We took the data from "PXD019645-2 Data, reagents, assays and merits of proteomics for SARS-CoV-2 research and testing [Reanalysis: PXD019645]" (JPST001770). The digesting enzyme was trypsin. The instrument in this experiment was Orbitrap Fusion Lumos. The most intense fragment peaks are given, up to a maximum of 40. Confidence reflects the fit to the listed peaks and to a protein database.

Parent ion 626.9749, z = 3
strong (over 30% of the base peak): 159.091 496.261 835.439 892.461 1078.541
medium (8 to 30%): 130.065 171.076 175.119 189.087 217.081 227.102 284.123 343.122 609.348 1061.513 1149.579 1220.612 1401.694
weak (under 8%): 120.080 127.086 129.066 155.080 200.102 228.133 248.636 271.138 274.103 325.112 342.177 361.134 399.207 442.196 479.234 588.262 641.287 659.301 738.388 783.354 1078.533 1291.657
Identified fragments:
175.119  y1
399.207  y3
496.261  y4
248.636  y4^2+
609.348  y5
738.388  y6
835.439  y7
892.461  y8
1078.541  y9
1149.579  y10
1220.612  y11
1291.657  y12
217.081  b2
274.103  b3
361.134  b4
588.262  b6
659.301  b7
479.234  y4-NH3
1061.513  y9-NH3
1401.694  y13-H2O
343.122  b4-H2O
442.196  b5-H2O
641.287  b7-H2O
783.354  b9-H2O
189.087  a2
127.086  int(GP-CO)
155.080  int(GP)
200.102  int(QA)
227.102  int(PE)
228.133  int(VQ)
271.138  int(QAA)
284.123  int(GPE)
342.177  int(QAAA)
159.091  immonium W
Sequence: TDGSVQAAAWGPELPSHR
Certainty: 99%
Chemical formula: C81H123N25O27
Monoisotopic mass: 1877.9020 Da
Precursor error: +0.5 ppm
Intensity explained: 93%
Bond coverage: 14 of 17